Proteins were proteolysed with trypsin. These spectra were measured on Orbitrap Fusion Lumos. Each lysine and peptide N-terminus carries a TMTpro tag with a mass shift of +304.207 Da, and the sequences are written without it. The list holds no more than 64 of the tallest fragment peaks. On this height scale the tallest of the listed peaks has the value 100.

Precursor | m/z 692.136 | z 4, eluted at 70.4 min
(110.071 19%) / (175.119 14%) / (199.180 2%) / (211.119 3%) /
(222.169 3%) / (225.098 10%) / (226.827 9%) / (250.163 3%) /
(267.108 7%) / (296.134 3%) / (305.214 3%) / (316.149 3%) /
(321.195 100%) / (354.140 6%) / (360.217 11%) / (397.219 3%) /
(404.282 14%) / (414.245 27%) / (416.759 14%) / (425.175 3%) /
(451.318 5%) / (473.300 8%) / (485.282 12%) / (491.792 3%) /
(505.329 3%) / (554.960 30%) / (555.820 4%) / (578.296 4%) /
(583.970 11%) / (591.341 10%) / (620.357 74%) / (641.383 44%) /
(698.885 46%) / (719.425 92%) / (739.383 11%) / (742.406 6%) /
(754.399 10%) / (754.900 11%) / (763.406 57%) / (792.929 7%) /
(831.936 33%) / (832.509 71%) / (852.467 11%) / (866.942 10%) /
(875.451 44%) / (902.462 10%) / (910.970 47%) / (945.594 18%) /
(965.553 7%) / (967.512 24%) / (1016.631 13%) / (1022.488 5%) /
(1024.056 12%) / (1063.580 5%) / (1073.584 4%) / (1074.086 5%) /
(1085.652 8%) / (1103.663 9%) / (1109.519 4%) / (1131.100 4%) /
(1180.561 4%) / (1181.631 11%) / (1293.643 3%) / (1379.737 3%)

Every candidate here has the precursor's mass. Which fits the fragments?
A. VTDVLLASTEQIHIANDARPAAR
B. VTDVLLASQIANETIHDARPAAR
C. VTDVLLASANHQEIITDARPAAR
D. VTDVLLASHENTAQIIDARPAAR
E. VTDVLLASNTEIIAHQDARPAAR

D; VTDVLLASHENTAQIIDARPAAR. Count the b and y ions that match: 23 for A, 23 for B, 24 for C, 30 for D and 23 for E.

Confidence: almost certain, 99%
Matched peaks: 175.119 y1 +R, 414.245 y4 +PAA, 641.383 y6 +AR, 321.195 y6^2, 491.792 y9^2 +IID, 555.820 y10^2 +Q, 591.341 y11^2 +A, 698.885 y13^2 +NT, 763.406 y14^2 +E, 831.936 y15^2 +H, 554.960 y15^3, 875.451 y16^2 +S, 583.970 y16^3, 910.970 y17^2 +A, 967.512 y18^2 +L, 1024.056 y19^2 +L, 1073.584 y20^2 +V, 1131.100 y21^2 +D, 754.399 y21^3, 1181.631 y22^2 +T, 404.282 b1 +V, 505.329 b2 +T, 620.357 b3 +D, 719.425 b4 +V, 832.509 b5 +L, 945.594 b6 +L, 1016.631 b7 +A, 1103.663 b8 +S, 742.406 b11^2 +HEN, 792.929 b12^2 +T, 397.219 y4-NH3, 739.383 y7-NH3, 852.467 y8-NH3, 965.553 y9-NH3, 1379.737 y13-NH3, 754.900 y14-NH3^2, 866.942 y16-NH3^2, 902.462 y17-NH3^2, 1085.652 b8-H2O, 225.098 int. SH, 267.108 int. HE, 296.134 int. ASH, 316.149 int. TDV, 354.140 int. SHE, 425.175 int. ASHE, 110.071 H immonium, 305.214 whole tag, 1074.086 y20^2+i